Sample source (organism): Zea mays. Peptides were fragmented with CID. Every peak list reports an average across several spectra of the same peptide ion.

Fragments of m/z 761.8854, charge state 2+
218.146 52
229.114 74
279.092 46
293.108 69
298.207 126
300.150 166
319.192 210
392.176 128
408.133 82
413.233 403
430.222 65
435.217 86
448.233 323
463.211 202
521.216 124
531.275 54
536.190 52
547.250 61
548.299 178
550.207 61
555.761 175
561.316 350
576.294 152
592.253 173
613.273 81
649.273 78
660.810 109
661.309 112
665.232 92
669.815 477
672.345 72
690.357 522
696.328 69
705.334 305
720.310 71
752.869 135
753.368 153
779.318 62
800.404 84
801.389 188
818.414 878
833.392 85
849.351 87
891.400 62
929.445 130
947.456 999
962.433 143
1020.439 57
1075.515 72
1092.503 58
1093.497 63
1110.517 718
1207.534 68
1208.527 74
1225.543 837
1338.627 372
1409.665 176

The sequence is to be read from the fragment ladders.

Precursor at m/z 761.8854 and 2+, hence neutral mass 1521.756 Da.

y series, read from the C-terminus, beginning at water plus a proton (19.018):
y2 218.146: +199.128 = possibly A + K (order not shown)
y3 319.192: +101.046 = T
y4 448.233: +129.041 = E
y5 561.316: +113.083 = L/I
y6 690.357: +129.041 = E
y7 818.414: +128.057 = Q
y8 947.456: +129.042 = E
y9 1110.517: +163.061 = Y
y10 1225.543: +115.026 = D
y11 1338.627: +113.084 = L/I
y12 1409.665: +71.038 = A
Delta mass, final y ion to intact peptide (MH+): 113.10 = L/I

b series (read from the N-terminus; start 1.007, a proton):
b ion 298.207: +297.200 = a gap, not read here
b ion 413.233: +115.026 = D
b ion 576.294: +163.061 = Y
b ion 705.334: +129.040 = E
b ion 833.392: +128.058 = Q
b ion 962.433: +129.041 = E
b ion 1075.515: +113.082 = L/I

Putting the steps together: LALDYEQELET[gap 199.128]. This is not a full sequence. I and L are not distinguished.

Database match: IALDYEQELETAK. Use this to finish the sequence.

- AK: calculated 199.132, observed 199.128
The whole peptide comes to 1521.756 Da, against 1521.756 measured.

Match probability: 99%
Annotation:
947.46,y8
818.41,y7
1225.54,y10
1110.52,y9
690.36,y6
669.82,y11^2+
413.23,b4
1338.63,y11
561.32,y5
448.23,y4
705.33,b6
319.19,y3
463.21,int. ALDY
801.39,y7-NH3
548.30,a5
1409.67,y12
555.76,y9^2+
300.15,int. ALD
753.37,parent-H2O^2+ isotope
576.29,b5
962.43,b8
752.87,parent-H2O^2+
929.45,y8-H2O
392.18,int. LDY
298.21,b3
521.22,int. LDYE
661.31,y11-H2O^2+ isotope
660.81,y11-H2O^2+
833.39,b7
800.40,y7-H2O
408.13,int. DYE
613.27,y10^2+
229.11,int. LD
1208.53,y10-H2O isotope
1075.52,b9
672.35,y6-H2O
293.11,int. YE
696.33,y12-H2O^2+
1207.53,y10-H2O
430.22,y4-H2O
1093.50,y9-NH3
547.25,y9-NH3^2+
550.21,int. YEQE
1092.50,y9-H2O
536.19,int. DYEQ
218.15,y2
279.09,int. DY